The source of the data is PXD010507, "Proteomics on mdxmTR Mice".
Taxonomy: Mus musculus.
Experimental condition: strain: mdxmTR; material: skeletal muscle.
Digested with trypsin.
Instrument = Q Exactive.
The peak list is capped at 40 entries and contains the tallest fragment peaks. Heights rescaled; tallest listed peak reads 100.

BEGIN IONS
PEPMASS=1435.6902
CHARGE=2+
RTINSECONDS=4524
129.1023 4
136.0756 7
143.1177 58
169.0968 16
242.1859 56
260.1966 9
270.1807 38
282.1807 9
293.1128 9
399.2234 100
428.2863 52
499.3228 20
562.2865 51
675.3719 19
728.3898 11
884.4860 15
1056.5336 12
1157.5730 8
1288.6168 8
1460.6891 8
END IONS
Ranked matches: {"[+57.0215]-IVEYLQSYDEITAMTGDGVNDAPALK": "75%"}
Explained peaks: b3 399.22 | a1 143.12 | a2 242.19 | y4 428.29 | b4 562.29 | b2 270.18 | y5 499.32 | b5 675.37 | internal AP 169.10 | y9 884.49 | y11 1056.53 | y7 728.39 | y2 260.20 | internal EY 293.11 | internal PAL 282.18 | y13 1288.62 | y12 1157.57 | Imm-Y 136.08 | y1-H2O 129.10